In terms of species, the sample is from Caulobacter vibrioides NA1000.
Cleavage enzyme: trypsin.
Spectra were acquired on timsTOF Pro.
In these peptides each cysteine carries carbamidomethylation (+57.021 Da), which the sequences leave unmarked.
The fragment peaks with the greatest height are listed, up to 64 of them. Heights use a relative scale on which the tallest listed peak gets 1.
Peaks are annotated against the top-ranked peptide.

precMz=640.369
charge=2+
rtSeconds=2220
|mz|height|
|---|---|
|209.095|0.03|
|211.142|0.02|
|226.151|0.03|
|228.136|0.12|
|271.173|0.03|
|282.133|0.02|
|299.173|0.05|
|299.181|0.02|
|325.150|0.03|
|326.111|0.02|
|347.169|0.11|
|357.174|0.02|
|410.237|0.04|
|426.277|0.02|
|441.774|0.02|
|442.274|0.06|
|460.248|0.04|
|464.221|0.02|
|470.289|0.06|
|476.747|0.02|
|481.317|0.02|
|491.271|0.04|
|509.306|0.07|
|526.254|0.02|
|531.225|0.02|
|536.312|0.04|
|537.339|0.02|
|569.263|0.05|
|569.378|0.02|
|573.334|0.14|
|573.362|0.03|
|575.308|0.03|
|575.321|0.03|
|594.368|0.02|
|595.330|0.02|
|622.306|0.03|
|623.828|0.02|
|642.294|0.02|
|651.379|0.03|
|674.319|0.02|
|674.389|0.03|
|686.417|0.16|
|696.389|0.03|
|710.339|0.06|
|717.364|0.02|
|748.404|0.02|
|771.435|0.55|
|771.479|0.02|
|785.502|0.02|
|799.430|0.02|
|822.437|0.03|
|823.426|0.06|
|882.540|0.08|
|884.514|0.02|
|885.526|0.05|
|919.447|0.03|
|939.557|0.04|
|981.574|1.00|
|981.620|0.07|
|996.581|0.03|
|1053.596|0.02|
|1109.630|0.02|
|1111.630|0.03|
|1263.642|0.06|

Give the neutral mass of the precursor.
Applying (m/z − 1.00728) × 2 yields 1278.723 Da.

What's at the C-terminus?
Arginine, written R.

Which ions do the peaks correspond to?
y(9) at 981.574 | y(7) at 771.435 | b(3) at 228.136 | b(6) at 509.306 | b(4) at 299.173 | int(PLPVE) at 536.312 | y(5) at 575.321 | y(6) at 674.389 | y(8) at 884.514 | y(11) at 1109.630 | a(6) at 481.317 | int(PL) at 211.142

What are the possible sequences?
VAGAPLPVEIASR (confident, 99%)

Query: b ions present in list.
b3, b4 and b6.

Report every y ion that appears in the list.
y5, y6, y7, y8, y9 and y11.

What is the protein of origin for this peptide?
UDP-glucose 4-epimerase (CCNA_00090, A0A0H3C4G6), residues 269 to 281.

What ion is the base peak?
The annotation at m/z 981.574 is y(9), which stands for the last 9 residues (PLPVEIASR), charge 1+.